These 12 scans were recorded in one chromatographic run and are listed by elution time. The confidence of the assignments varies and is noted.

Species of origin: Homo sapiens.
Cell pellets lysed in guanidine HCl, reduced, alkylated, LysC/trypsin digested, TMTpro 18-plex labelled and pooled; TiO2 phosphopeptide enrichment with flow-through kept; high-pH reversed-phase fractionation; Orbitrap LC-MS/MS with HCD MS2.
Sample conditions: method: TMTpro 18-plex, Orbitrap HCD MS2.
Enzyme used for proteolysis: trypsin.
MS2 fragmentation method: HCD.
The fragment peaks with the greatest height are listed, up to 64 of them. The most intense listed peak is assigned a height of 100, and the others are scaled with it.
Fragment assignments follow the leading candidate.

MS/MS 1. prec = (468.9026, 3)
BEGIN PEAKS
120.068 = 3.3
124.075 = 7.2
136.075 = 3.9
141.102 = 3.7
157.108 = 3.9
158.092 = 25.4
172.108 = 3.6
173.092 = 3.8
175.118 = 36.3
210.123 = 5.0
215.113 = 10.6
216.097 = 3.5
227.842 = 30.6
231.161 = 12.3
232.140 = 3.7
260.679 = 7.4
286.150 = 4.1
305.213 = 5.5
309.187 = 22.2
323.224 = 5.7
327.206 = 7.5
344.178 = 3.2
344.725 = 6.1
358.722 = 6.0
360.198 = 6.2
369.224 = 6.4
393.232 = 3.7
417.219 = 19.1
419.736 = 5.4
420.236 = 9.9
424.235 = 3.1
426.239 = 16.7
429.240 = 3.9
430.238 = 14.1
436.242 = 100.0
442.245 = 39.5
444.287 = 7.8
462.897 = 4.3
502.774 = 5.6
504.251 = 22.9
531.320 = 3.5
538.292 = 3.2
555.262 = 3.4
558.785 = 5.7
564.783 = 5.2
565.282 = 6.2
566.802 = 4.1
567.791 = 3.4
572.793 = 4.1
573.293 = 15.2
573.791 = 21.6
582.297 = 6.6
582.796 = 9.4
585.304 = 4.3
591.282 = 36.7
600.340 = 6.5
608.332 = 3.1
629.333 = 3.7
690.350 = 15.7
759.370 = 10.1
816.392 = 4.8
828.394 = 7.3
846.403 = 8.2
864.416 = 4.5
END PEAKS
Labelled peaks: 175.118 [y1], 232.140 [y2], 360.198 [y4], 417.219 [y5], 504.251 [y6], 591.282 [y7], 690.350 [y8], 231.161 [b1++], 157.108 [y1-H2O], 158.092 [y1-NH3], 215.113 [y2-NH3], 286.150 [y3-NH3], 759.370 [y9-H3PO4], 846.403 [y10-H3PO4], 531.320 [b2-NH3], 309.187 [b3-H3PO4++], 358.722 [b4-H3PO4++], 502.774 [b8-H3PO4++], 538.292 [b9-H3PO4++], 566.802 [b10-H3PO4++], 436.242 [precursor-H3PO4+++], 462.897 [precursor-H2O+++], 305.213 [whole tag]
Assignment: (tmtpro)-RSS(ph)VSSGGAGR, probability 95%
Calculated monoisotopic mass: 1403.6843 Da
Explained intensity: 54%
Organism: Homo sapiens

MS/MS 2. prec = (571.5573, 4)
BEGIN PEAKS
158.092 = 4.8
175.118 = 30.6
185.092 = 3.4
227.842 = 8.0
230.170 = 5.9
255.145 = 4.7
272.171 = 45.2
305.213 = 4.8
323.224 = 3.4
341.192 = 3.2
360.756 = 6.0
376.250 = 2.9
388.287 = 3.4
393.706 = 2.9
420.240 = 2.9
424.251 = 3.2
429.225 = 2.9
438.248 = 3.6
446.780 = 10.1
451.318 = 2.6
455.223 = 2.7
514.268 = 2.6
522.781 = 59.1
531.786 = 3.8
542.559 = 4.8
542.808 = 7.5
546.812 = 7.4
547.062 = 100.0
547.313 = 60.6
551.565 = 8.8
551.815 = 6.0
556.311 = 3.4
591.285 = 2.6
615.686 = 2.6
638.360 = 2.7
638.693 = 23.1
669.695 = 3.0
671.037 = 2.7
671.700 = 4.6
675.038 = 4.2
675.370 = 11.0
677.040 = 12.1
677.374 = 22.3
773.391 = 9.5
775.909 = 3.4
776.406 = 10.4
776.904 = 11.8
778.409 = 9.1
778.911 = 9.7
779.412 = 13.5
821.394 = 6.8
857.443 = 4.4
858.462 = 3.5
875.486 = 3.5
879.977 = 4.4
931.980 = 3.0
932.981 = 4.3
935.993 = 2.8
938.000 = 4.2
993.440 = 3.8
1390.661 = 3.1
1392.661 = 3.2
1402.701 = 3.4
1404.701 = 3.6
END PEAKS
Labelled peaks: 175.118 [y1], 272.171 [y2], 420.240 [b1], 875.486 [b5], 438.248 [b5++], 556.311 [b7++], 615.686 [b11+++], 158.092 [y1-NH3], 255.145 [y2-NH3], 341.192 [y3-H3PO4], 858.462 [b5-NH3], 547.062 [precursor-H3PO4++++], 305.213 [whole tag], 547.313 [precursor-H3PO4++++ iso1]
Assignment: (tmtpro)-DRVAEVHTAK(tmtpro)ES(ph)PR, probability 85%
Calculated monoisotopic mass: 2282.2029 Da
Explained intensity: 43%
Organism: Homo sapiens

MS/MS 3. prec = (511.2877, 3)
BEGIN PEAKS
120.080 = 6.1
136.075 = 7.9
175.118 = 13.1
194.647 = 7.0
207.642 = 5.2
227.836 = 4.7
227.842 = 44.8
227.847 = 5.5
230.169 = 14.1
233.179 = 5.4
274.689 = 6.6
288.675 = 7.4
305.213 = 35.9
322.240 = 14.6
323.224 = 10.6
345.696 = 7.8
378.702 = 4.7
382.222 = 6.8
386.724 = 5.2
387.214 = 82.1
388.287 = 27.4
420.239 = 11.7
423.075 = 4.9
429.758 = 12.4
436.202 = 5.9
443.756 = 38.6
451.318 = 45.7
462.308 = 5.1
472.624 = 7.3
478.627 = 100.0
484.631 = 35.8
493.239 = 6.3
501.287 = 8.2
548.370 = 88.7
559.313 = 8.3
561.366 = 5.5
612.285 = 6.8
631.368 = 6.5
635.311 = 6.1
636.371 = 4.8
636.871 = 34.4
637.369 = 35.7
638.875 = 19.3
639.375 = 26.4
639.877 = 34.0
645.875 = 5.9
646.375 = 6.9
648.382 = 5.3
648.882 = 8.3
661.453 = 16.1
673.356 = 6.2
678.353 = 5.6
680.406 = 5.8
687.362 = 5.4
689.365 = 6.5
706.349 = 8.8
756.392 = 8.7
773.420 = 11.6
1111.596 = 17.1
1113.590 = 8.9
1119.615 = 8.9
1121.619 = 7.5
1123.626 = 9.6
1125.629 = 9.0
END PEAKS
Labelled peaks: 451.318 [y1], 548.370 [y2], 274.689 [y2++], 661.453 [y3], 420.239 [b1], 288.675 [b2++], 345.696 [b3++], 436.202 [b4++], 559.313 [b2-NH3], 673.356 [b3-NH3], 773.420 [b4-H3PO4], 387.214 [b4-H3PO4++], 443.756 [b5-H3PO4++], 478.627 [precursor-H3PO4+++], 305.213 [whole tag]
Assignment: (tmtpro)-DRNT(ph)LPK(tmtpro), probability 99%
Calculated monoisotopic mass: 1530.8416 Da
Explained intensity: 45%

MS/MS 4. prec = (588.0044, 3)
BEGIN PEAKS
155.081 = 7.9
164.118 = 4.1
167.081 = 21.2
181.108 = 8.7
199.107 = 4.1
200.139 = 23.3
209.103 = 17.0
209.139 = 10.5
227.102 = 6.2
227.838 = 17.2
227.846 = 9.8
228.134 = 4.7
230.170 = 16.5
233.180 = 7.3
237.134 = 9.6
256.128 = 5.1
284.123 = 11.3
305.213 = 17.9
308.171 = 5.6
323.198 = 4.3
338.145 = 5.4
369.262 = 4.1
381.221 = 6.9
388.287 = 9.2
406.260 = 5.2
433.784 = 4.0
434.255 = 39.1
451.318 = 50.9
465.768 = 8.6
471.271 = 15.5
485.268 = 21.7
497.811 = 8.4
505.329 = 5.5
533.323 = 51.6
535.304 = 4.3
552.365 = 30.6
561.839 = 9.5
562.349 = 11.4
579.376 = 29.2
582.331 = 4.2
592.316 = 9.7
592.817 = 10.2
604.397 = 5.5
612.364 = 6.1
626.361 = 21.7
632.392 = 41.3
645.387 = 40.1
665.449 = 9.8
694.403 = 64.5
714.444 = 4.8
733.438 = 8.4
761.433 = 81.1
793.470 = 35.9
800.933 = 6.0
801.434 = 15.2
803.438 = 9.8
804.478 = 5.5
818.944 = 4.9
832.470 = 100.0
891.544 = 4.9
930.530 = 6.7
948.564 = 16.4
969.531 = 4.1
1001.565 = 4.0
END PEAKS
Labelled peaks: 451.318 [y1], 579.376 [y2], 694.403 [y3], 793.470 [y4], 930.530 [y5], 465.768 [y5++], 1001.565 [y6], 434.255 [b1], 533.323 [b2], 632.392 [b3], 761.433 [b4], 832.470 [b5], 969.531 [b6], 485.268 [b6++], 592.316 [b8++], 562.349 [y2-NH3], 406.260 [a1], 505.329 [a2], 604.397 [a3], 733.438 [a4], 804.478 [a5], 582.331 [precursor-NH3+++], 181.108 [internal-AH-CO], 209.103 [internal-AH], 209.139 [internal-HV-CO], 237.134 [internal-HV], 308.171 [internal-AHV], 338.145 [internal-EAH], 305.213 [whole tag], 592.817 [b8++ iso1]
Assignment: (tmtpro)-EVVEAHVDQK(tmtpro), probability 99%
Calculated monoisotopic mass: 1760.9918 Da
Explained intensity: 64%
Organism: Homo sapiens

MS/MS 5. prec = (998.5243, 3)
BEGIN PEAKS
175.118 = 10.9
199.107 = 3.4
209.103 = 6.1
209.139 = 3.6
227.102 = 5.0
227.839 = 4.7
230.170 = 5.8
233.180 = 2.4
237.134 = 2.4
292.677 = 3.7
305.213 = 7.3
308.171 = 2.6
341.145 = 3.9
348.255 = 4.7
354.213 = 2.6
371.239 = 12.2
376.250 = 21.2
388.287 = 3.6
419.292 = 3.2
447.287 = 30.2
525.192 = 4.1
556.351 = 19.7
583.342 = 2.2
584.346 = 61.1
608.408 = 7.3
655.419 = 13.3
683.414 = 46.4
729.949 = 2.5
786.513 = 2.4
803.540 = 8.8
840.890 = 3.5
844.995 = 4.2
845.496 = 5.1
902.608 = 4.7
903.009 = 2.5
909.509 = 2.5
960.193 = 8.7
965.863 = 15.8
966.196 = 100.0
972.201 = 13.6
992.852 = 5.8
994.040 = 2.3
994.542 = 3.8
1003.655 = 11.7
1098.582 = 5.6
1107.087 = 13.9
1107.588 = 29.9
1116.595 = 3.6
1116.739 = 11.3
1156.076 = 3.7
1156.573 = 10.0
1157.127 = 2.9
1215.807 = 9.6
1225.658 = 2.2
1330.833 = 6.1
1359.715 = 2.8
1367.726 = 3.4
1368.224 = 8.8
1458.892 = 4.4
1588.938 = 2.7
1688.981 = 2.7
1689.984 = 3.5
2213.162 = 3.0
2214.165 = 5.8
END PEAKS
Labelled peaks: 175.118 [y1], 371.239 [y3], 803.540 [y4], 902.608 [y5], 1003.655 [y6], 1116.739 [y7], 1215.807 [y8], 608.408 [y8++], 1330.833 [y9], 1458.892 [y10], 729.949 [y10++], 1688.981 [y12], 844.995 [y12++], 1156.076 [y17++], 376.250 [b1], 447.287 [b2], 584.346 [b3], 292.677 [b3++], 683.414 [b4], 909.509 [b6], 354.213 [y3-NH3], 786.513 [y4-NH3], 994.040 [y15-H3PO4++], 2213.162 [y17-H3PO4], 1107.087 [y17-H3PO4++], 840.890 [b13-H3PO4++], 348.255 [a1], 419.292 [a2], 556.351 [a3], 655.419 [a4], 965.863 [precursor-H3PO4+++], 992.852 [precursor-NH3+++], 199.107 [internal-PE-CO], 209.103 [internal-AH], 209.139 [internal-HV-CO], 227.102 [internal-PE], 237.134 [internal-HV], 308.171 [internal-AHV], 341.145 [internal-PEN], 305.213 [whole tag], 845.496 [y12++ iso1], 994.542 [y15-H3PO4++ iso1], 1107.588 [y17-H3PO4++ iso1], 1156.573 [y17++ iso1], 1689.984 [y12 iso1], 2214.165 [y17-H3PO4 iso1]
Assignment: (tmtpro)-AAHVPENS(ph)DTEQDVLTVK(tmtpro)PVR, probability 99%
Calculated monoisotopic mass: 2992.5516 Da
Explained intensity: 71%
Organism: Homo sapiens

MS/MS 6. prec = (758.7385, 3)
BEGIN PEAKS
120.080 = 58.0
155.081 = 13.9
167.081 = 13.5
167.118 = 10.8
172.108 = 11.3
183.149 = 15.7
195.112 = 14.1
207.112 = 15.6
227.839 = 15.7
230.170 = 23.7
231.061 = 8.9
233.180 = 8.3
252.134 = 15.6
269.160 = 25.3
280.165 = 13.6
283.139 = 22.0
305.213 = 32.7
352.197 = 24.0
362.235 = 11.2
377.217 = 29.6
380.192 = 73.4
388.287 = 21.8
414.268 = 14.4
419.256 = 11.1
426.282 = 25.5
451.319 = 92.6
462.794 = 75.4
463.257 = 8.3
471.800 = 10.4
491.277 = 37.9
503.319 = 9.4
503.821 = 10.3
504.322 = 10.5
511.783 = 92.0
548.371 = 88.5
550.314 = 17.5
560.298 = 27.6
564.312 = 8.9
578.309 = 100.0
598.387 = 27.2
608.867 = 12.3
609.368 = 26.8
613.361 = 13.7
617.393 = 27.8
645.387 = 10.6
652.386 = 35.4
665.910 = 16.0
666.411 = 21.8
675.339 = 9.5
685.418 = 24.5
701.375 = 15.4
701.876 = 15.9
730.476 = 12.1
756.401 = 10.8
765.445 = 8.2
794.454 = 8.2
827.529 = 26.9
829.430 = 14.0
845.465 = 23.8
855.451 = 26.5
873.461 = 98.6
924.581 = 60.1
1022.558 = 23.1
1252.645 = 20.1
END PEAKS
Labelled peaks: 451.319 [y1], 548.371 [y2], 463.257 [y5++], 1022.558 [y6], 511.783 [y6++], 701.375 [y10++], 362.235 [b1], 491.277 [b2], 578.309 [b3], 873.461 [b6], 1252.645 [b10], 617.393 [y3-H3PO4], 730.476 [y4-H3PO4], 827.529 [y5-H3PO4], 414.268 [y5-H3PO4++], 924.581 [y6-H3PO4], 462.794 [y6-H3PO4++], 652.386 [y10-H3PO4++], 560.298 [b3-H2O], 855.451 [b6-H2O], 550.314 [a3], 845.465 [a6], 155.081 [internal-PG], 167.118 [internal-PP-CO], 195.112 [internal-PP], 252.134 [internal-PPG], 283.139 [internal-PGQ], 380.192 [internal-PPGQ], 305.213 [whole tag], 701.876 [y10++ iso1]
Assignment: (tmtpro)-GESPPTPPGQPPIS(ph)PK(tmtpro), probability 99%
Calculated monoisotopic mass: 2273.1954 Da
Explained intensity: 66%
Organism: Homo sapiens

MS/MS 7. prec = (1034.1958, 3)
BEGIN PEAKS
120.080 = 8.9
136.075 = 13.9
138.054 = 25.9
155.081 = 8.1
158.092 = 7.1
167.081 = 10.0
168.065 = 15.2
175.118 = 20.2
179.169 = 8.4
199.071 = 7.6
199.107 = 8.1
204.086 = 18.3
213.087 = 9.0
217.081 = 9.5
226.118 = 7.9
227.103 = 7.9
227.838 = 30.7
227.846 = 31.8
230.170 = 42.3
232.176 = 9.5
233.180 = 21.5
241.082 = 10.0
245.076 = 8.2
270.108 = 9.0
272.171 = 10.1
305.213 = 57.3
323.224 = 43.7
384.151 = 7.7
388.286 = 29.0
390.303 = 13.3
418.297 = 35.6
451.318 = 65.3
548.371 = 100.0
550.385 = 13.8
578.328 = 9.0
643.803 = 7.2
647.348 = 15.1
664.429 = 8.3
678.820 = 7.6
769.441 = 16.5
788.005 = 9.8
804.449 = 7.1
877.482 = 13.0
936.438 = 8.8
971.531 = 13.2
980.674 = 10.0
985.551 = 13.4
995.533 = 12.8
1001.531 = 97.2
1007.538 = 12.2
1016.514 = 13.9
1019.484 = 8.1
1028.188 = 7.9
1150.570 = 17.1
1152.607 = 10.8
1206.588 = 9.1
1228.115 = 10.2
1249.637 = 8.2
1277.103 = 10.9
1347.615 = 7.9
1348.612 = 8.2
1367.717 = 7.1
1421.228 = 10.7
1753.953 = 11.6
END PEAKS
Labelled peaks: 451.318 [y1], 548.371 [y2], 980.674 [y3], 769.441 [y8++], 1753.953 [y10], 877.482 [y10++], 418.297 [b1], 578.328 [b2], 1347.615 [b9], 1277.103 [b17++], 647.348 [b3-H3PO4], 936.438 [b6-H3PO4], 1150.570 [b8-H3PO4], 1249.637 [b9-H3PO4], 1228.115 [b17-H3PO4++], 390.303 [a1], 1001.531 [precursor-H3PO4+++], 1028.188 [precursor-H2O+++], 199.071 [internal-DT-H2O], 217.081 [internal-DT], 804.449 [internal-ENQK(tmtpro)], 305.213 [whole tag], 1348.612 [b9 iso1]
Assignment: (tmtpro)-LC(cam)S(ph)SSDTLVSEGEENQK(tmtpro)PK(tmtpro), probability 65%; alternatively (tmtpro)-LC(cam)SS(ph)SDTLVSEGEENQK(tmtpro)PK(tmtpro), probability 15%; alternatively (tmtpro)-LC(cam)SSS(ph)DTLVSEGEENQK(tmtpro)PK(tmtpro), probability 15%
Too few site-determining ions to place the modification firmly.
Organism: Homo sapiens

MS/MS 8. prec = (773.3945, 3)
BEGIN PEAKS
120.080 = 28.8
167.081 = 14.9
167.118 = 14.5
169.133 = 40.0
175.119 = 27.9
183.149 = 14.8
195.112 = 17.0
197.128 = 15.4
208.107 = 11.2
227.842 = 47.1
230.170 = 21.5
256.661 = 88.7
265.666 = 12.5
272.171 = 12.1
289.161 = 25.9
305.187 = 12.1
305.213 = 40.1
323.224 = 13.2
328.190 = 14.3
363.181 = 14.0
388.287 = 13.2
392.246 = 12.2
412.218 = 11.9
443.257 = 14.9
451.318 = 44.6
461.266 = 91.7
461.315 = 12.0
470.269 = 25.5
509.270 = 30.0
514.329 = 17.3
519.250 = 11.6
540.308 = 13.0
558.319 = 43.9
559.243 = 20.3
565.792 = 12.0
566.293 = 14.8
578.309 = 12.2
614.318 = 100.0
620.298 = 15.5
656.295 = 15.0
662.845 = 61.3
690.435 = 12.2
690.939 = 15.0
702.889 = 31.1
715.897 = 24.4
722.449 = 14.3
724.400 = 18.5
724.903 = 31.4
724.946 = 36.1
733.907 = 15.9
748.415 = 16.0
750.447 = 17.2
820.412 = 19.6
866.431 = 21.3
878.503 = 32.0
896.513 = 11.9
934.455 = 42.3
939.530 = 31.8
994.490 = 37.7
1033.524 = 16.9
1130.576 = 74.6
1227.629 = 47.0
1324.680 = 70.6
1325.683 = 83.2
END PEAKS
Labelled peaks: 175.119 [y1], 289.161 [y2], 519.250 [y4], 620.298 [y5], 820.412 [y7], 934.455 [y8], 1033.524 [y9], 1130.576 [y10], 565.792 [y10++], 1227.629 [y11], 614.318 [y11++], 1324.680 [y12], 662.845 [y12++], 392.246 [b1], 559.243 [b2], 656.295 [b3], 866.431 [b5], 994.490 [b6], 461.266 [b2-H3PO4], 558.319 [b3-H3PO4], 896.513 [b6-H3PO4], 167.118 [internal-PP-CO], 169.133 [internal-PV-CO], 195.112 [internal-PP], 197.128 [internal-PV], 305.213 [whole tag], 566.293 [y10++ iso1], 1325.683 [y12 iso1]
Assignment: (tmtpro)-SS(ph)PPLQPPPVNSLTTENR, probability 98%
Calculated monoisotopic mass: 2317.1640 Da
Explained intensity: 56%
Organism: Homo sapiens

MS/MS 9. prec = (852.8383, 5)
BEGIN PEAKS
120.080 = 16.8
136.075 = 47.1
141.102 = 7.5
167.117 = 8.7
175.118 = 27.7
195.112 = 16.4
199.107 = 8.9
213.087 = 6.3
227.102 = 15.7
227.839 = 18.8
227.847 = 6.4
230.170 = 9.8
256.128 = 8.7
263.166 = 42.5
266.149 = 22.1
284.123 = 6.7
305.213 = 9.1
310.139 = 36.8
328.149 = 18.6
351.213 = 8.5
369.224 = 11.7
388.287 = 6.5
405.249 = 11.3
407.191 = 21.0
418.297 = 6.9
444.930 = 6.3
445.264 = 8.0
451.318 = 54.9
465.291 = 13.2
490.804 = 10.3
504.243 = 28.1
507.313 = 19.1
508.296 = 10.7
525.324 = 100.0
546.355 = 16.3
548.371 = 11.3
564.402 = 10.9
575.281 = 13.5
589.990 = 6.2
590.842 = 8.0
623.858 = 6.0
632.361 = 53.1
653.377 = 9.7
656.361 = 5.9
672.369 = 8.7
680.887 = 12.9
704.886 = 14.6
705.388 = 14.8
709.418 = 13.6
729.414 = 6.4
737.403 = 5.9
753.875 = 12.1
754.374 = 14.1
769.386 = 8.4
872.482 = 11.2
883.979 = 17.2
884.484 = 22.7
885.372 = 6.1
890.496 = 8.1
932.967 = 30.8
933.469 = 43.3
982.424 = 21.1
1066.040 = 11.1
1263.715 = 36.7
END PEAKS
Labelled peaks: 175.118 [y1], 525.324 [y4], 263.166 [y4++], 737.403 [y6], 753.875 [y13++], 1066.040 [y19++], 490.804 [b3++], 590.842 [b5++], 932.967 [b11++], 507.313 [y4-H2O], 508.296 [y4-NH3], 656.361 [y12-H3PO4++], 704.886 [y13-H3PO4++], 1263.715 [b6-H3PO4], 632.361 [b6-H3PO4++], 680.887 [b7-H3PO4++], 729.414 [b8-H3PO4++], 883.979 [b11-H3PO4++], 266.149 [internal-PPA], 310.139 [internal-PPD], 328.149 [internal-PET], 351.213 [internal-PPR], 405.249 [internal-PPPL], 407.191 [internal-PPPD], 504.243 [internal-PPPPD], 575.281 [internal-PPDPPA], 305.213 [whole tag], 705.388 [y13-H3PO4++ iso1], 754.374 [y13++ iso1], 884.484 [b11-H3PO4++ iso1], 933.469 [b11++ iso1]
Assignment: (tmtpro)-K(tmtpro)QDAET(ph)PPPPDPPAPETLLAPPPLPS(ph)TPDPPRR, probability 50%; alternatively (tmtpro)-K(tmtpro)QDAET(ph)PPPPDPPAPETLLAPPPLPST(ph)PDPPRR, probability 40%
Too few site-determining ions to place the modification firmly.
Organism: Homo sapiens

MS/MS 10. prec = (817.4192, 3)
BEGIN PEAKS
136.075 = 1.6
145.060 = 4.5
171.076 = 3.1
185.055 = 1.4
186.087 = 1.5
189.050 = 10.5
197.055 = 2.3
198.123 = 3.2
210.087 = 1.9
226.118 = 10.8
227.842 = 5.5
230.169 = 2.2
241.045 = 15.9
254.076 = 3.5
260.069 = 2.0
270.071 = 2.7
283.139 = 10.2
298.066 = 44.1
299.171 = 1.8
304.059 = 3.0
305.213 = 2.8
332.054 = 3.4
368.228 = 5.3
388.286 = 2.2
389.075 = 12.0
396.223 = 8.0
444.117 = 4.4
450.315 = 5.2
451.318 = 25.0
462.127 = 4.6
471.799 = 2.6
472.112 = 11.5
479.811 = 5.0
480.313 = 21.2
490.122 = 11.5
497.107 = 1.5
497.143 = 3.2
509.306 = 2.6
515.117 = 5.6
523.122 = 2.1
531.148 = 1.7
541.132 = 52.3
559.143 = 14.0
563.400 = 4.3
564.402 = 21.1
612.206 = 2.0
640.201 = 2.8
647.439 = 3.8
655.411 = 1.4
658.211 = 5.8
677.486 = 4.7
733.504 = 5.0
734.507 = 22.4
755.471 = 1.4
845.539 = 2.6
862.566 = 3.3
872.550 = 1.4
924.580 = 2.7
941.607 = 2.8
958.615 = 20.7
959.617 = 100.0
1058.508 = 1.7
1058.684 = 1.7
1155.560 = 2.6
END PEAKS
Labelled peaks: 1058.508 [y9], 1155.560 [y10], 755.471 [b4], 136.075 [imm(Y)], 305.213 [whole tag]
Assignment: (tmtpro)-HTVLYIS(ph)PPPEDLLDNSR, probability 40%; alternatively (tmtpro)-HTVLY(ph)ISPPPEDLLDNSR, probability 20%
Too few site-determining ions to place the modification firmly.

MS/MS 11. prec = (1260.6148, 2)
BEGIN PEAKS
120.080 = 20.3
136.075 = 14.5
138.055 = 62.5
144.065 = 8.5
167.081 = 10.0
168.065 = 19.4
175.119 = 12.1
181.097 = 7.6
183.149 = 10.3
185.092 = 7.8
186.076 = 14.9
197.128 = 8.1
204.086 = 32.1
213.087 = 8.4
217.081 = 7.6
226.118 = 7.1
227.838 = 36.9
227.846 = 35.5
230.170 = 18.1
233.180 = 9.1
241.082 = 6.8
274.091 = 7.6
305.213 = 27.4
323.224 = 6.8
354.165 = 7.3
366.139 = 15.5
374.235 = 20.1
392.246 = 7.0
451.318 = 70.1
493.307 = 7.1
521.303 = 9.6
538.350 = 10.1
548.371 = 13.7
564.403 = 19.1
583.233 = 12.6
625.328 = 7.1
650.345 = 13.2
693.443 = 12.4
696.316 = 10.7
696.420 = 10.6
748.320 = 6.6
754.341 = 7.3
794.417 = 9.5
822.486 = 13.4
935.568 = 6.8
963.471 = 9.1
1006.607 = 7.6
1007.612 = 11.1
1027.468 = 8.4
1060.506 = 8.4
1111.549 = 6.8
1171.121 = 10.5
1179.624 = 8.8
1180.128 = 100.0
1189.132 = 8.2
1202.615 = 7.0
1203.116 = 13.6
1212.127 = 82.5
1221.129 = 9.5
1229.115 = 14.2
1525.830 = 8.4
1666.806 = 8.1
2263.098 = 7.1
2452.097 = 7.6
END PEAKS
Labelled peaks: 451.318 [y1], 564.403 [y2], 693.443 [y3], 822.486 [y4], 935.568 [y5], 1006.607 [y6], 748.320 [b3], 521.303 [b2-H3PO4], 650.345 [b3-H3PO4], 1027.468 [b6-H3PO4], 120.080 [imm(F)], 305.213 [whole tag]
Assignment: (tmtpro)-S(ph)FEM(ox)TEFNQALEEIK(tmtpro), probability 99%
Calculated monoisotopic mass: 2519.2152 Da
Explained intensity: 21%
Organism: Homo sapiens

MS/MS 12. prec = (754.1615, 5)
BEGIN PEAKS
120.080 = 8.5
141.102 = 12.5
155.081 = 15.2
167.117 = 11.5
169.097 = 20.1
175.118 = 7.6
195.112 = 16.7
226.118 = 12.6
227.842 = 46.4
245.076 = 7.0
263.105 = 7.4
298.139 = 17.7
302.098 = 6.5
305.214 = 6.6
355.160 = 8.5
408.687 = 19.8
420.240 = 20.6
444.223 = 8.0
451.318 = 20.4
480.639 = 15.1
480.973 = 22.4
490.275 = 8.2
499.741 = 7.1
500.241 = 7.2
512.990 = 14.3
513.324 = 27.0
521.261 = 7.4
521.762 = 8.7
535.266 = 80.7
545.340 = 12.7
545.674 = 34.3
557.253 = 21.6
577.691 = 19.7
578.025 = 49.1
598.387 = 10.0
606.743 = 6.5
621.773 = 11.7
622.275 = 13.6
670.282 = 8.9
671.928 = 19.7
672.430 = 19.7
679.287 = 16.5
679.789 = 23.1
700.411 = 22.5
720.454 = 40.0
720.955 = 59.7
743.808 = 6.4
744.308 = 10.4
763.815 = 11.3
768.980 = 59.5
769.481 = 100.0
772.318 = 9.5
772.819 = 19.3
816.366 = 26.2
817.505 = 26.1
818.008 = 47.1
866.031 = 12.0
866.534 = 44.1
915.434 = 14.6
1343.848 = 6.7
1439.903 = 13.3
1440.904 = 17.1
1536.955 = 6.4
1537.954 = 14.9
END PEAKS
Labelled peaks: 175.118 [y1], 490.275 [y4], 700.411 [y6], 671.928 [y9++], 1439.903 [y10], 720.454 [y10++], 480.639 [y10+++], 1536.955 [y11], 768.980 [y11++], 512.990 [y11+++], 817.505 [y12++], 545.340 [y12+++], 866.031 [y13++], 577.691 [y13+++], 420.240 [b1], 535.266 [b2], 816.366 [b5-H3PO4], 915.434 [b6-H3PO4], 226.118 [internal-GPA], 298.139 [internal-PAE], 302.098 [internal-DEG], 355.160 [internal-EGPA], 120.080 [imm(F)], 305.214 [whole tag], 480.973 [y10+++ iso1], 672.430 [y9++ iso1], 720.955 [y10++ iso1], 769.481 [y11++ iso1], 818.008 [y12++ iso1], 1440.904 [y10 iso1]
Assignment: (tmtpro)-DDPS(ph)DVT(ph)DEDEGPAEPPPPPK(tmtpro)LPLPAFR, probability 90%
Calculated monoisotopic mass: 3765.7713 Da
Explained intensity: 57%
Organism: Homo sapiens